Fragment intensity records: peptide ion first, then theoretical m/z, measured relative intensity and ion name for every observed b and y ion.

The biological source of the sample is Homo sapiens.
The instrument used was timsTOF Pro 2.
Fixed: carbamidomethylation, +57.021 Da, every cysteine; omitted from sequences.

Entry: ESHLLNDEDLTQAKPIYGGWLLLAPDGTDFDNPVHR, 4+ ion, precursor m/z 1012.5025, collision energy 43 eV
442.722:39% y7++
467.225:72% b4
508.299:18% y4
580.309:16% b5
622.342:100% y5
685.310:39% y12++
720.829:38% y13++
846.415:33% b15++
884.437:77% y7
1012.005:21% y18++
1013.000:39% b18++
1041.510:16% b19++
1100.512:21% y9
1134.550:36% b20++
1157.533:38% y10
1191.092:16% b21++
1227.116:36% y22++
1247.634:18% b22++
1304.176:84% b23++
1339.695:74% b24++
1369.613:16% y12
1395.639:38% b12
1440.650:36% y13

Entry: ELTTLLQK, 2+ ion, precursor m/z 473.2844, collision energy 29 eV
243.134:21% b2
275.171:32% y2
388.255:100% y3
501.340:48% y4
602.387:87% y5
703.435:61% y6

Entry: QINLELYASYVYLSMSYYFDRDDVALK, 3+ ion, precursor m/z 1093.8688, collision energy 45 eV
242.150:59% b2
356.193:30% b3
430.302:67% y4
598.320:35% b5
711.404:38% b6
1203.570:30% y20++
1285.101:14% y21++
1341.643:100% y22++

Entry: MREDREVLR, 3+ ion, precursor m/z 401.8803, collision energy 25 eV
288.149:23% b2
288.203:59% y2
336.711:57% y5++
344.663:35% b5++
387.271:51% y3
394.225:81% y6++
409.185:100% b6++
417.191:84% b3
458.719:44% b7++
458.746:93% y7++
515.261:50% b8++
516.314:50% y4
532.218:86% b4
672.415:43% y5
688.320:24% b5

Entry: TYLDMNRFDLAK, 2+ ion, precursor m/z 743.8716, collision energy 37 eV
218.150:50% y2
265.118:100% b2
331.234:42% y3
378.202:10% b3
446.261:11% y4
493.229:35% b4
749.430:22% y6
863.473:49% y7
994.514:22% y8
1109.541:11% y9
1156.509:9% b9
1222.625:42% y10
1269.593:37% b10
1340.630:59% b11

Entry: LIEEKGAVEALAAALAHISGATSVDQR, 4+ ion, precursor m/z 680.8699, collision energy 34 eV
418.204:63% y3
485.261:22% b4
520.785:59% b10++
585.797:49% y11++
604.305:100% y5
613.356:17% b5
621.315:61% y12++
713.376:44% y14++
748.894:17% y15++
784.413:81% y16++
833.411:49% y8
840.483:47% b8
1033.527:41% y10
1040.562:56% b10
1170.586:19% y11
1241.623:19% y12
1295.721:17% b13

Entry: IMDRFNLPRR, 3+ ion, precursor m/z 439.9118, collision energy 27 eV
214.640:59% y3++
389.189:28% b6++
401.738:43% y6++
428.273:82% y3
479.788:61% y7++
516.260:100% b4
572.308:45% b9++
602.822:53% y9++
655.400:51% y5
663.328:61% b5
777.371:61% b6
802.468:16% y6
890.455:41% b7

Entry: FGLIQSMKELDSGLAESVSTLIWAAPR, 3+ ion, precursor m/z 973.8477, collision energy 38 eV
318.181:81% b3
343.209:64% y3
414.246:65% y4
557.324:62% y10++
559.324:47% b5
600.325:99% y5
646.356:17% b6
713.409:78% y6
795.913:40% b15++
826.493:100% y7
860.435:42% b16++
927.541:35% y8
1014.573:14% y9
1104.067:56% b21++
1113.641:57% y10
1160.609:31% b22++
1253.649:28% b23++
1301.681:17% y24++
1324.686:54% b25++
1329.716:32% y12
1349.677:31% b12
1373.212:78% b26++
1400.753:33% y13
1519.782:68% b14

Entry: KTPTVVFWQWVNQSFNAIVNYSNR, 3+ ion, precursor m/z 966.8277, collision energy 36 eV
289.162:68% y2
376.194:40% y3
428.250:59% b4
525.770:61% y9++
527.319:46% b5
539.257:30% y4
544.300:13% b9++
626.387:100% b6
637.340:33% b10++
653.300:44% y5
686.874:88% b11++
752.369:28% y6
763.871:49% y13++
773.456:33% b7
807.925:28% b13++
851.441:29% b14++
865.453:66% y7
906.445:77% y15++
924.975:54% b15++
936.490:56% y8
959.535:33% b8
970.474:13% y16++
1017.515:33% b17++
1050.533:40% y9
1074.057:28% b18++
1087.594:83% b9
1123.591:54% b19++
1137.048:56% y18++
1180.613:83% b20++
1186.582:59% y19++
1197.601:13% y10
1273.673:59% b10
1284.633:27% y11
1305.661:48% b22++
1372.741:28% b11
1385.690:33% y23++
1526.735:26% y13
1614.843:27% b13
1625.803:12% y14

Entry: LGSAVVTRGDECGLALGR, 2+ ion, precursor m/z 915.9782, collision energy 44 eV
329.182:34% b4
586.367:100% y6
628.366:15% b7
746.398:91% y7
875.440:53% y8
956.516:56% b10
1085.559:46% b11